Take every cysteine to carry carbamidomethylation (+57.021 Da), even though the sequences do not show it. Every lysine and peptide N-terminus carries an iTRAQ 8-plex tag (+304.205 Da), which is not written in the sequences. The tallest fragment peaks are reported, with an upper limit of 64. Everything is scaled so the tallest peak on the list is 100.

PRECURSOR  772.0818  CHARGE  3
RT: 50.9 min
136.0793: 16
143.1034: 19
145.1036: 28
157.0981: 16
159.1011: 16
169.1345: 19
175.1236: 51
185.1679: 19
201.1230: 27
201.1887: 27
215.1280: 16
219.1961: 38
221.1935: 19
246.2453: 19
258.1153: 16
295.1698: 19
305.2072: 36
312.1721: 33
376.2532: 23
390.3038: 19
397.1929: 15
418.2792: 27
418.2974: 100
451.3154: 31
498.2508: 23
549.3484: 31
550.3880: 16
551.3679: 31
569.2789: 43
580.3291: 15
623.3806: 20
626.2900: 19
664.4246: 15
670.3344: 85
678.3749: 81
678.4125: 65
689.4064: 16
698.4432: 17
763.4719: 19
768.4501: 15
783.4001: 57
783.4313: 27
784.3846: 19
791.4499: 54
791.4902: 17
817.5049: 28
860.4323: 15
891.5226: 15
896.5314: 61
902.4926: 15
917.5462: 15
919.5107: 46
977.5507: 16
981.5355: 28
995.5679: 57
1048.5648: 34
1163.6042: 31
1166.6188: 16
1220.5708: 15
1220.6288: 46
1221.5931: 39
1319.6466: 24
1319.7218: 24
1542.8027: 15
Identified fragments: 312.1721 [y2], 498.2508 [y4], 569.2789 [y5], 670.3344 [y6], 783.4001 [y7], 995.5679 [y9], 418.2974 [b1], 678.3749 [b3], 791.4499 [b4], 919.5107 [b5], 1048.5648 [b6], 1163.6042 [b7], 1220.6288 [b8], 977.5507 [y9-H2O], 902.4926 [b5-NH3], 390.3038 [a1], 763.4719 [a4], 891.5226 [a5]
Peptide call: LMEIQEDGVVLLTAGEHR
How sure: firm
Bonds covered: 13 of 17; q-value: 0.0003; Protein's organism: Felis catus; Measured neutral mass: 2313.224 Da

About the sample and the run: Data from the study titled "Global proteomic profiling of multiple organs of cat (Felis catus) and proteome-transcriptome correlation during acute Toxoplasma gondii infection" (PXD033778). The sample was prepared from Felis catus. Sample details: time: 7 days post-infection. Proteolysis: trypsin. Spectra were acquired on TripleTOF 5600.